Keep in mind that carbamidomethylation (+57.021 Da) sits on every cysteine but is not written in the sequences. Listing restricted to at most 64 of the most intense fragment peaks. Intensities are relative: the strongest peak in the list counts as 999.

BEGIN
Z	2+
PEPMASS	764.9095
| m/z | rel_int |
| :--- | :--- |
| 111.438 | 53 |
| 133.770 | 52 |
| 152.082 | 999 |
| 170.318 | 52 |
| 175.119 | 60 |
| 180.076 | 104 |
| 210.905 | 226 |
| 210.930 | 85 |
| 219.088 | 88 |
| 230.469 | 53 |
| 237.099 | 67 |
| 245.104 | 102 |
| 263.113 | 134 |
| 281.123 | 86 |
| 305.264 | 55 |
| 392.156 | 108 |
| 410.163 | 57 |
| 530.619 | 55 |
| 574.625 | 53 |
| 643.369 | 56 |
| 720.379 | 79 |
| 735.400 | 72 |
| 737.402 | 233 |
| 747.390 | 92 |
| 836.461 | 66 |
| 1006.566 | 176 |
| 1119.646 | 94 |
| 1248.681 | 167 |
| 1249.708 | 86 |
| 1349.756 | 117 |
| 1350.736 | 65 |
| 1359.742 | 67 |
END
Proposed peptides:
1. (ac)-HTEIGLTAIYGVGR	40%
Matched peaks: a1+ (152.082) | y1+ (175.119) | b1+ (180.076) | b2-H2O+ (263.113) | b2+ (281.123) | b3-H2O+ (392.156) | b3+ (410.163) | y8+ (836.461) | y10+ (1006.566) | y11+ (1119.646) | y12+ (1248.681) | y13+ (1349.756)

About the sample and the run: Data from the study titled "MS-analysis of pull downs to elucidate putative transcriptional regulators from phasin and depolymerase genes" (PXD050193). Biological source: Cupriavidus necator H16. Experimental condition: strain: Re2058/pCB113 (derived from H16); material: promoter pull-down eluate from crude protein extract; medium: mineral salts medium with canola oil and urea; treatment: promoter DNA pull-down. Proteins were cut into peptides with trypsin. MS instrument: Q Exactive HF. The software merged each recognised isotope cluster into one peak at charge 1.